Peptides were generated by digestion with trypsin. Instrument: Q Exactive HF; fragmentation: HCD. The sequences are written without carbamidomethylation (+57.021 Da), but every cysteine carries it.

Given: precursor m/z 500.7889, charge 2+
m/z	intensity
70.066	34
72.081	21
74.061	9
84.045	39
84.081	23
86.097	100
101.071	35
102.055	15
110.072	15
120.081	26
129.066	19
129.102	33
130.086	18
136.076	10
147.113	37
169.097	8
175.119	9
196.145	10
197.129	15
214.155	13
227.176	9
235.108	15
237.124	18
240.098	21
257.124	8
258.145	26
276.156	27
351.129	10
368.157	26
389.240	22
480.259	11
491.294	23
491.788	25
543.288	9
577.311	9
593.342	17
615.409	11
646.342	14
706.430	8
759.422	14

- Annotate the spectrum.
  147.113  y1 +K
276.156  y2 +E
646.342  y5 +LQE
759.422  y6 +L
129.102  y1-H2O
130.086  y1-NH3
258.145  y2-H2O
101.071  a1
214.155  a2
491.788  precursor-H2O^2+
84.045  E-H2O immonium
84.081  K-NH3 immonium
86.097  L/I immonium
102.055  E immonium

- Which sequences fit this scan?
    QILLQEEK (0.95)